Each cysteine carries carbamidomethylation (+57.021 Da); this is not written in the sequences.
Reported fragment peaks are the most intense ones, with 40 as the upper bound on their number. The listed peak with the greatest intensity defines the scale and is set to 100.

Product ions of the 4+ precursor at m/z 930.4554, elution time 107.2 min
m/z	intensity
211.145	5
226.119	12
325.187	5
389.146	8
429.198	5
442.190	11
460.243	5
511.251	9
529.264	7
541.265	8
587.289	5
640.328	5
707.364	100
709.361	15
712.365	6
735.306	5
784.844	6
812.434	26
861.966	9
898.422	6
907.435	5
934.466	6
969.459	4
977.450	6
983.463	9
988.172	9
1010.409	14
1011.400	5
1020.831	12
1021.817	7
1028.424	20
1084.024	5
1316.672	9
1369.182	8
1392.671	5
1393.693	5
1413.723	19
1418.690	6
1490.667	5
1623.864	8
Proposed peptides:
  ER[+6.0201]PES[+79.9663]PM[+15.9949]VPSEQVVEEAVPLPPQALTTSQDGHR[+6.0201]: 90%
Intensity explained: 62% | Bonds covered: 8 of 32 | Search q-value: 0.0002 | Protein match: FK506-binding protein 15 (FKBP15, Q5T1M5) | Residues: 975-1007
Identified fragments: y8 907.44, y12 1316.67, y13 1413.72, y13++ 707.36, y15 1623.86, y15++ 812.43, y16++ 861.97, b8 1028.42, b12++ 735.31, b13++ 784.84, b5-H3PO4 587.29, b8-H2O 1010.41, b8-NH3 1011.40, int. PL 211.15, int. PQ 226.12, int. VEEA 429.20, int. PSEQV 541.27, int. PSEQVV 640.33

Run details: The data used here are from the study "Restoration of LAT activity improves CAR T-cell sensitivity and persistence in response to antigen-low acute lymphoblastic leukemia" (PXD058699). Sample from Homo sapiens. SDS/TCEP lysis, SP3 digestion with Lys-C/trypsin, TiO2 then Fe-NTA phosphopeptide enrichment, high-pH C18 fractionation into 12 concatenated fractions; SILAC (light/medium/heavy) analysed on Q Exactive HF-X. The sample: strain: Jurkat (CD22BBz CAR clone) co-incubated with NALM6; material: cells; time: 15 min co-incubation; extract: phosphopeptides (TiO2 and Fe-NTA enrichment); fraction: high pH fraction 11. Proteins were subjected to digestion with trypsin. Note that the data were acquired on Q Exactive HF-X with HCD fragmentation.